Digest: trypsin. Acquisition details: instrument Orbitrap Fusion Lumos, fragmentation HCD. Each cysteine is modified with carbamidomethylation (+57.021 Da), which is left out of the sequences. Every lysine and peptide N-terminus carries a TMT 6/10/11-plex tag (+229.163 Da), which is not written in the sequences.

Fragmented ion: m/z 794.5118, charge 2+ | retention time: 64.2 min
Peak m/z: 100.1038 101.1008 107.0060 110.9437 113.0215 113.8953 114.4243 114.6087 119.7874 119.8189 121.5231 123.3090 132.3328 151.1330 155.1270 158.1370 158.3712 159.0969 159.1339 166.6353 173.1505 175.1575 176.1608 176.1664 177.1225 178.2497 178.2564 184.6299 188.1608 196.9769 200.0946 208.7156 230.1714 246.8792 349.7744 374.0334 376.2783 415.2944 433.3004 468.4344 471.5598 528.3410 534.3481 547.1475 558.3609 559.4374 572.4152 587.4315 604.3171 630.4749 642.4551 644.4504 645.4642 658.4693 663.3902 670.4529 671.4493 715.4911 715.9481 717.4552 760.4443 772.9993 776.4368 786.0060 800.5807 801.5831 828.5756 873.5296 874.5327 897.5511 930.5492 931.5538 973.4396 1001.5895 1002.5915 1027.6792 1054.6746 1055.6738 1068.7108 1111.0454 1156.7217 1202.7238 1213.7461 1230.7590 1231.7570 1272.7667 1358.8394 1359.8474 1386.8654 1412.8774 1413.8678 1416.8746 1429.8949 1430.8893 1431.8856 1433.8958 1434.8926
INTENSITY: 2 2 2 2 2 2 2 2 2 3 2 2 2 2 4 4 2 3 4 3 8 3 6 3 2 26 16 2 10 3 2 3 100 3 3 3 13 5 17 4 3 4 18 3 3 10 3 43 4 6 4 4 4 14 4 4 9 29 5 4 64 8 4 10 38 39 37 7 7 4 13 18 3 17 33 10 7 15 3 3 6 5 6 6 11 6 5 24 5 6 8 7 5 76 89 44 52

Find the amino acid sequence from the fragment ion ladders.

Precursor at m/z 794.5118 and 2+, hence neutral mass 1587.009 Da.

y ions read from the C-terminal end; the starting point is water plus a proton (19.018):
y1 376.2783: +357.2605 = K(+229.16)
y2 433.3004: +57.0221 = G
y3 534.3481: +101.0477 = T
y4 663.3902: +129.0421 = E
y5 760.4443: +97.0541 = P
y6 873.5296: +113.0853 = L/I
y7 930.5492: +57.0196 = G
y8 1001.5895: +71.0403 = A
Gap from the last y ion to MH+: 586.43 = K(+229.16) with the terminal +229.16

b-ion ladder, read starting at the N-terminus, from a single proton (1.007):
b1 587.4315: +586.4242 = K(+229.16) with the terminal +229.16
b2 658.4693: +71.0378 = A
b3 715.4911: +57.0218 = G
b4 828.5756: +113.0845 = L/I
b6 1054.6746: +226.0990 = a gap that may be E + P (this step gives no order)
Subtracting water and the last b ion from MH+: 515.33 = a gap (residues unknown)

This spectrum was matched to KAGLPETGK, which has a computed mass of 1586.996 Da. The ladders do not distinguish L from I.

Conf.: very high
Peak annotations:
- tag ion, 230.1714
- y(1), 376.2783
- y(2), 433.3004
- y(3), 534.3481
- a(1), 559.4374
- b(1), 587.4315
- a(2), 630.4749
- b(2), 658.4693
- y(4), 663.3902
- b(3), 715.4911
- y(5), 760.4443
- a(4), 800.5807
- a(4) M+1, 801.5831
- b(4), 828.5756
- y(6), 873.5296
- y(6) M+1, 874.5327
- y(7), 930.5492
- y(8), 1001.5895
- b(6), 1054.6746